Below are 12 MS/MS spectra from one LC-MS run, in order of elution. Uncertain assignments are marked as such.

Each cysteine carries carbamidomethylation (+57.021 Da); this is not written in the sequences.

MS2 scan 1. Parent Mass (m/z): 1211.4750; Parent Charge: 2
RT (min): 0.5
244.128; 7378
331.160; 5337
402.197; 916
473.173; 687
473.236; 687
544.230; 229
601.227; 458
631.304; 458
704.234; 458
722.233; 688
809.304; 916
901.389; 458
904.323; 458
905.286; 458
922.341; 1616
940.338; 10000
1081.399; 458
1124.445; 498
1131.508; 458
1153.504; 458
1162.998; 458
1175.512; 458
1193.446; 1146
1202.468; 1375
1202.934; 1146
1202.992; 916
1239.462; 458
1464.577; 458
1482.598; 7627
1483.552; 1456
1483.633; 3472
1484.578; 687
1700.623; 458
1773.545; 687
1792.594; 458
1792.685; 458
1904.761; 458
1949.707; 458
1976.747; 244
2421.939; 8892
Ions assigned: 244.128 [y2 +PQ], 331.160 [y3 +S], 402.197 [y4 +A], 473.236 [y5 +A], 631.304 [y7 +SA], 1131.508 [y12], 1482.598 [y15 +PSS(+79.97)], 809.304 [b8], 940.338 [b9 +M], 1949.707 [b19], 1464.577 [y15-H2O], 922.341 [b9-H2O], 1193.446 [b12-H3PO4], 1202.468 [parent-H2O 2+], 2421.939 [parent]
Proposed peptide: GPYSSDDSMPSS(+79.97)PTSNTSAAASPQ
Estimated confidence: favoured
Lower-ranked matches: GPYSSDDSMPS(+79.97)SPTSNTSAAASPQ - outside chance

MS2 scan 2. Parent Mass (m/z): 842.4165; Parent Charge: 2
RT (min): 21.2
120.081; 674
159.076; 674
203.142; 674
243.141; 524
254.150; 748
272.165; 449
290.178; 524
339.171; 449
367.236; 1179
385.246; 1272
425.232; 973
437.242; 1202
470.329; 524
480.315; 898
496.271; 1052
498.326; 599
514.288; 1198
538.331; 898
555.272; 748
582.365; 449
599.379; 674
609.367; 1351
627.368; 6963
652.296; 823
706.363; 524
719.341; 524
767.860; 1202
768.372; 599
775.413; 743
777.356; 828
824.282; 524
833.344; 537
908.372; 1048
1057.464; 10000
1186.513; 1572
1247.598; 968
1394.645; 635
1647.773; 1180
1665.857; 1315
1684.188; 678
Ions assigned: 203.142 [y2 +AL], 437.242 [y4 +FS], 706.363 [y7 +PTA], 1057.464 [y10 +PSS(+79.97)], 1186.513 [y11 +E], 272.165 [b3 +LAS], 385.246 [b4 +I], 498.326 [b5 +L], 627.368 [b6 +E], 1247.598 [b12], 1394.645 [b13 +F], 775.413 [y8-H3PO4], 254.150 [b3-H2O], 367.236 [b4-H2O], 480.315 [b5-H2O], 609.367 [b6-H2O], 599.379 [a6], 159.076 [internal AS], 120.081 [imm. F]
Proposed peptide: LASILEPSS(+79.97)PTAFSAL
Estimated confidence: probable
Lower-ranked matches: LASILEPSSPT(+79.97)AFSAL - outside chance
Mods: phosphorylation on S9 | Mass error: +1.0 ppm

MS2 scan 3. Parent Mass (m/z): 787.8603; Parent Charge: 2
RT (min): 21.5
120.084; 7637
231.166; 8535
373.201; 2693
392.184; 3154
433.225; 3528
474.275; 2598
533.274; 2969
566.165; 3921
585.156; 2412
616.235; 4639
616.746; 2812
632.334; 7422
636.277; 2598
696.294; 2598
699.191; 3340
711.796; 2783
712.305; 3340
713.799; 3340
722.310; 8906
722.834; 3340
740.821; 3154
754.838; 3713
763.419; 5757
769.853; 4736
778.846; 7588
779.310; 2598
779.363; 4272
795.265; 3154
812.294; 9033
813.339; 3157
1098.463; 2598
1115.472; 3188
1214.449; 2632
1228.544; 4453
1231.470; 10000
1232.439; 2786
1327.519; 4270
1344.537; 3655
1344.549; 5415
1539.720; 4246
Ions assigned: 231.166 [y2 +VL], 585.156 [b5], 699.191 [b6 +N], 812.294 [b7 +L], 1231.470 [b11], 1344.549 [b12 +L], 795.265 [b7-NH3], 1214.449 [b11-NH3], 1327.519 [b12-NH3], 778.846 [parent-H2O 2+], 474.275 [internal NFLV]
Proposed peptide: S(+79.97)SSENNLGTNFLVL
Estimated confidence: outside chance
Lower-ranked matches: SSS(+79.97)ENNLGTNFLVL - outside chance; SS(+79.97)SENNLGTNFLVL - outside chance

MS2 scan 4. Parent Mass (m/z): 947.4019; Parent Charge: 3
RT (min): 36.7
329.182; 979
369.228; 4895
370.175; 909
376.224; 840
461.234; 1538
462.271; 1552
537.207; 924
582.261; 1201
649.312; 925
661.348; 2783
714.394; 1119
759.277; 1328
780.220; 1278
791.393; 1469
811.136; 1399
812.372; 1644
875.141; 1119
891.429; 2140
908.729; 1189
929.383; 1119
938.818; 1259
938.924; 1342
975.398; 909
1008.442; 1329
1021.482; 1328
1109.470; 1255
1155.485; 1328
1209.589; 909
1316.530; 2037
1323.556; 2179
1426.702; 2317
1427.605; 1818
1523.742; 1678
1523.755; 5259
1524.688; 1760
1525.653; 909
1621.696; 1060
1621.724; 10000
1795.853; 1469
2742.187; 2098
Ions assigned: 461.234 [y4], 661.348 [y6 +SL], 891.429 [y8 +TE], 1316.530 [y11 +S(+79.97)EE], 1008.442 [b10], 1109.470 [b11 +T], 1323.556 [b13 +VD], 329.182 [y3-H2O]
Proposed peptide: DNALDHAGVDTVDAES(+79.97)EETESLNEAK isolated at M+1
Estimated confidence: probable
Lower-ranked matches: none
Mods: phosphorylation on S16 | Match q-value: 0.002

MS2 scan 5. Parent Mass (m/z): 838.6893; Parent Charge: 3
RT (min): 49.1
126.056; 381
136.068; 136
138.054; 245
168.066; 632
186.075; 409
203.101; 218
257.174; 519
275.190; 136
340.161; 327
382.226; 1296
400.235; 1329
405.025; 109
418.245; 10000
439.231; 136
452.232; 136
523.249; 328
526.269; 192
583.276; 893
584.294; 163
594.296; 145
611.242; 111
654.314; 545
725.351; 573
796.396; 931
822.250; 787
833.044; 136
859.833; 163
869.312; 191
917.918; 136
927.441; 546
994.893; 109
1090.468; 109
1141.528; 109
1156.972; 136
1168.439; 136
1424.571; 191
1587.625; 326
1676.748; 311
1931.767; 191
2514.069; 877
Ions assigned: 203.101 [y2 +PS], 340.161 [y3 +H], 439.231 [y4 +V], 526.269 [y5 +S], 583.276 [y6 +G], 654.314 [y7 +A], 725.351 [y8 +A], 796.396 [y9 +A], 927.441 [y10 +M], 611.242 [b5], 1168.439 [b10], 1424.571 [b13 +AAN], 1587.625 [b14 +Y], 859.833 [b15 2+ +M], 1931.767 [b18 +AAA], 994.893 [b19 2+ +G]
Proposed peptide: S(+79.97)KLDSESPDEAANYMAAAGSVHPS
Estimated confidence: uncertain
Lower-ranked matches: SKLDS(+79.97)ESPDEAANYMAAAGSVHPS - outside chance; SKLDSES(+79.97)PDEAANYMAAAGSVHPS - outside chance

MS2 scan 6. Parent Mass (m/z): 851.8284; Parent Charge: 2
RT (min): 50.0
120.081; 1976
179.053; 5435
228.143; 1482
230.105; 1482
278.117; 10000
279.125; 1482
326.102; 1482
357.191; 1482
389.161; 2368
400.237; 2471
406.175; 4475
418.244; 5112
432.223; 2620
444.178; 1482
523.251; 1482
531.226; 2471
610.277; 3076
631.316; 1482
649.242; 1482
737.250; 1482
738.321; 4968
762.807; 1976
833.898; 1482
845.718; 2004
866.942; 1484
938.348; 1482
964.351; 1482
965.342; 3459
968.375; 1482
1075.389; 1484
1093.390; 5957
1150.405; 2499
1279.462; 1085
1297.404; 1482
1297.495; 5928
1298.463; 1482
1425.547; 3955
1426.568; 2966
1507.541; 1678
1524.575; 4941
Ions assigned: 278.117 [y2 +VC], 406.175 [y3 +Q], 610.277 [y5 +GF], 738.321 [y6 +Q], 965.342 [b8], 1093.390 [b9 +Q], 1150.405 [b10 +G], 1297.495 [b11 +F], 1425.547 [b12 +Q], 1075.389 [b9-H2O], 1279.462 [b11-H2O], 432.223 [internal GFQV], 120.081 [imm. F]
Proposed peptide: EAESCDCLQGFQVC
Estimated confidence: favoured
Lower-ranked matches: none

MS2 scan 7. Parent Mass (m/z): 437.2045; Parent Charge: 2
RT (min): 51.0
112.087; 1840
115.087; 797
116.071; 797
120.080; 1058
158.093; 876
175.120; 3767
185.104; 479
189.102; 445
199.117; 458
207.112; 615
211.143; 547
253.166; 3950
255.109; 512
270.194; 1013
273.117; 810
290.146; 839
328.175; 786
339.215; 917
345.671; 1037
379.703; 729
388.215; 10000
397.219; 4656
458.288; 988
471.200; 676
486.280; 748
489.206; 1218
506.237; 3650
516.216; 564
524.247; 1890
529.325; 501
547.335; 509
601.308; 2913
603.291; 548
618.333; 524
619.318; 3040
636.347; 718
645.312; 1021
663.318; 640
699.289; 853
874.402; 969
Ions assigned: 175.120 [y1 +R], 270.194 [b2 +RL], 158.093 [y1-NH3], 618.333 [y6-H3PO4], 253.166 [b2-NH3], 339.215 [b3-H3PO4], 112.087 [imm. R-NH3]
Proposed peptide: RLS(+79.97)SSSR isolated at M+1
Estimated confidence: outside chance
Lower-ranked matches: RLSSSS(+79.97)R isolated at M+1 - outside chance; RLSS(+79.97)SSR isolated at M+1 - outside chance; RLSSS(+79.97)SR isolated at M+1 - outside chance

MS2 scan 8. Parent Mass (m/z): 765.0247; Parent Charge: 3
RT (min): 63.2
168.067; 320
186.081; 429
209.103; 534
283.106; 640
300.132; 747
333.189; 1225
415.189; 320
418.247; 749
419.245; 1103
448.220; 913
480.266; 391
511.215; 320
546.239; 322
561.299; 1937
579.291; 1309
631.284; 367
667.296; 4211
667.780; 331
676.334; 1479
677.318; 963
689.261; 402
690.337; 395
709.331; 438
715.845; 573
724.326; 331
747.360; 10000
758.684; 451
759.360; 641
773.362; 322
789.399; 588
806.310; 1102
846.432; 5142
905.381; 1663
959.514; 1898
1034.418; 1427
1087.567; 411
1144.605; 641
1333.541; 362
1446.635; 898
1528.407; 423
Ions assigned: 333.189 [y3 +ASR], 448.220 [y4 +D], 561.299 [y5 +L], 676.334 [y6 +D], 747.360 [y7 +A], 846.432 [y8 +V], 959.514 [y9 +L], 480.266 [y9 2+], 1087.567 [y10 +Q], 1144.605 [y11 +G], 209.103 [b2 +HA], 806.310 [b7], 905.381 [b8 +V], 1034.418 [b9 +E], 1333.541 [b12 +NGQ], 1446.635 [b13 +L], 773.362 [b14 2+ +V], 579.291 [b6-H3PO4], 758.684 [parent-H2O 3+], 300.132 [internal NGQ]
Proposed peptide: HATTS(+79.97)VEVENGQLVADLDASR isolated at M+1
Estimated confidence: uncertain
Lower-ranked matches: HATT(+79.97)SVEVENGQLVADLDASR isolated at M+1 - outside chance; HAT(+79.97)TSVEVENGQLVADLDASR isolated at M+1 - outside chance

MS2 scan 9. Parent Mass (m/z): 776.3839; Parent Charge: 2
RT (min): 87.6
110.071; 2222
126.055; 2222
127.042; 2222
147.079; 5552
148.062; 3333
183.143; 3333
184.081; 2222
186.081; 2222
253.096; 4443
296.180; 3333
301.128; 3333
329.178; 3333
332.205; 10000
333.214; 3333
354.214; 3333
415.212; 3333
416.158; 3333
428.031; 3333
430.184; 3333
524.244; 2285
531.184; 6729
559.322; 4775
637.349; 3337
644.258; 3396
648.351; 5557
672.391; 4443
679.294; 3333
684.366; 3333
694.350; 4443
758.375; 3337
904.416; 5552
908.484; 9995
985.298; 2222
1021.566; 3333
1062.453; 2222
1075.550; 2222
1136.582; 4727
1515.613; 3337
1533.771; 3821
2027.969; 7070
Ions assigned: 648.351 [y5], 908.484 [y7 +FL], 1021.566 [y8 +I], 637.349 [y10 2+ +HD], 416.158 [b3 +DYH], 531.184 [b4 +D], 644.258 [b5 +I], 904.416 [b7 +FL], 110.071 [imm. H]
Proposed peptide: DYHDIFLPYVNR
Estimated confidence: favoured
Lower-ranked matches: none

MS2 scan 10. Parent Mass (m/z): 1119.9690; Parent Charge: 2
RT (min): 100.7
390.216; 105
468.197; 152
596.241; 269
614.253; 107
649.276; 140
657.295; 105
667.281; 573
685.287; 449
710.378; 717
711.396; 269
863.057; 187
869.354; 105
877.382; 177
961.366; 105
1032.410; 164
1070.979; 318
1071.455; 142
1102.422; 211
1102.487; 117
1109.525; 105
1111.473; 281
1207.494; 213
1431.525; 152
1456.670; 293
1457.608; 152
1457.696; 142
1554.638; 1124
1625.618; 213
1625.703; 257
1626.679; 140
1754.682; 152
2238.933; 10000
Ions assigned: 710.378 [y8], 877.382 [y9 +S(+79.97)], 1207.494 [y13], 1457.608 [y15 +SY], 1554.638 [y16 +P], 1625.703 [y17 +A], 614.253 [b9], 685.287 [b10 +A], 1109.525 [y13-H3PO4], 1456.670 [y16-H3PO4], 596.241 [b9-H2O], 667.281 [b10-H2O], 1071.455 [b14-H2O], 657.295 [a10], 1070.979 [parent-H3PO4 2+], 1111.473 [parent-NH3 2+], 2238.933 [parent]
Proposed peptide: GGAGGGEGAAPSYGGTDS(+79.97)PPSGAGPK
Estimated confidence: uncertain
Lower-ranked matches: none

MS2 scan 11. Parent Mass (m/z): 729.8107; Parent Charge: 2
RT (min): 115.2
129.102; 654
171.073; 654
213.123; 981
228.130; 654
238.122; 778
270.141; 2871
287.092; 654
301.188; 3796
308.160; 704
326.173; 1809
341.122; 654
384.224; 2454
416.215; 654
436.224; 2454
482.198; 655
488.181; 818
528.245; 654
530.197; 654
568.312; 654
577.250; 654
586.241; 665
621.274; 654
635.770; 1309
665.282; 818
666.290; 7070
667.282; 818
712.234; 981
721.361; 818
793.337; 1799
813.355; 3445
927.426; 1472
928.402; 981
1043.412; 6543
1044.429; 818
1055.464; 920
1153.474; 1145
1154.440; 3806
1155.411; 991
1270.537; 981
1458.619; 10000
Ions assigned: 301.188 [y3 +PGK], 482.198 [y4 +T(+79.97)], 666.290 [y6 +PS], 813.355 [y7 +F], 1043.412 [y9 +DD], 586.241 [y10 2+ +Q], 1270.537 [y11 +V], 635.770 [y11 2+], 416.215 [b4], 793.337 [b7 +DDF], 129.102 [y1-H2O], 384.224 [y4-H3PO4], 568.312 [y6-H3PO4], 1153.474 [y10-H2O], 1154.440 [y10-NH3], 171.073 [b2-H2O], 270.141 [b3-H2O], 1458.619 [parent]
Proposed peptide: STVQDDFPST(+79.97)PGK
Estimated confidence: secure
Lower-ranked matches: none
Mods: phosphorylation on T10 | Mass error: -0.5 ppm | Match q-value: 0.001

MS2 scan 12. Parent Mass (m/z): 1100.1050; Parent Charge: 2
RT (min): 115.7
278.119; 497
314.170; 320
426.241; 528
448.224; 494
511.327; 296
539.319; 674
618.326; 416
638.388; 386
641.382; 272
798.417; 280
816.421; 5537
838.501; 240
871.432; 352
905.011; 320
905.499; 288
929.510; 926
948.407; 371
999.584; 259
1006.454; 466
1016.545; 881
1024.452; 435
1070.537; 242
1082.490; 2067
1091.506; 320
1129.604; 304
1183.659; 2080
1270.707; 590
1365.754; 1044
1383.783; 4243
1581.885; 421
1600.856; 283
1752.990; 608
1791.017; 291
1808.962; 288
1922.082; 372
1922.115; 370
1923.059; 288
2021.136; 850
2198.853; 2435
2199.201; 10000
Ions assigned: 278.119 [y2 +VC], 448.224 [y4 +GI], 618.326 [y6 +GL], 816.421 [y8 +PT], 929.510 [y9 +L], 1016.545 [y10 +S], 1600.856 [y16], 314.170 [b3 +VDV], 1183.659 [b12], 1270.707 [b13 +S], 1383.783 [b14 +L], 1581.885 [b16 +PT], 905.011 [b19 2+ +GLG], 1922.082 [b20 +I], 2021.136 [b21 +V], 798.417 [y8-H2O], 1365.754 [b14-H2O], 1791.017 [b19-H2O], 2199.201 [parent], 539.319 [internal PTGLGI]
Proposed peptide: VDVALTGSQKALSLPTGLGIVC
Estimated confidence: probable
Lower-ranked matches: none
Mods: only the fixed ones | Mass error: -1.2 ppm | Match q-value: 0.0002

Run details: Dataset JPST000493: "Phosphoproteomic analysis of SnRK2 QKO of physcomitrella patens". The sample: organism: Physcomitrella patens. The protease here was trypsin. The spectra were recorded on TripleTOF 5600.